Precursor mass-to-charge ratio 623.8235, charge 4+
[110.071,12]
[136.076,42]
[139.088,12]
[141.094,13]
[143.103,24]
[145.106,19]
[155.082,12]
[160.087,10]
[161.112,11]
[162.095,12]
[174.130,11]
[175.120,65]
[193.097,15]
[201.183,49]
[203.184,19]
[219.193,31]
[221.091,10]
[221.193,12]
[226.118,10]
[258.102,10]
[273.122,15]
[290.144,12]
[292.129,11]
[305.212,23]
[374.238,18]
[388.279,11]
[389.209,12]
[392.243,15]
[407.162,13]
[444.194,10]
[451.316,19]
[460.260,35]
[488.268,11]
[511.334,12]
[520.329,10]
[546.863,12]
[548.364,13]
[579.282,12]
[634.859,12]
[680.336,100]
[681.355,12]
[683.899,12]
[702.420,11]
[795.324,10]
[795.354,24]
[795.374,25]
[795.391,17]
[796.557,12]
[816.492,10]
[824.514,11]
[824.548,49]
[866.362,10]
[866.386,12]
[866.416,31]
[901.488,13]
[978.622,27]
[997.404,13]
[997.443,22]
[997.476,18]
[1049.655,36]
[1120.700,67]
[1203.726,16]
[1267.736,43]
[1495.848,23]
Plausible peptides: {"(itraq8)-SK(itraq8)PGAAM(ox)VEMADGYAVDR": "99%"}
Mods: an iTRAQ 8-plex tag on the N-terminus, an iTRAQ 8-plex tag on K2 and oxidation on M7; Formula: C92[13C]14H174N28[15N]2O34S2; Theoretical neutral mass: 2491.2661 Da; Error: -0.5 ppm; Intensity explained: 56%; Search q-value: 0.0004; Protein match: RRM domain-containing protein (HNRNPL, A0ABI8AAC1); Location: 453-470; Species: Felis catus
Annotation:
175.120 y_1
290.144 y_2
389.209 y_3
460.260 y_4
680.336 y_6
795.354 y_7
866.386 y_8
997.443 y_9
392.243 b_1
824.548 b_2
978.622 b_4
1049.655 b_5
1120.700 b_6
1267.736 b_7
683.899 b_8 2+
1495.848 b_9
273.122 y_2-NH3
1203.726 b_7-CH4SO
796.557 a_2
155.082 int(PG)
193.097 int(GY-CO)
221.091 int(GY)
226.118 int(PGA)
292.129 int(GYA)
444.194 int(PGAAM(ox))
136.076 immonium Y
305.212 cleaved tag

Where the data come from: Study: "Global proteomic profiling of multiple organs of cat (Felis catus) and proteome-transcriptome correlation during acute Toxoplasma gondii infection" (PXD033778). Biological source: Felis catus. Sample details: time: 7 days post-infection. Protein cleavage by trypsin. The spectra were recorded on TripleTOF 5600.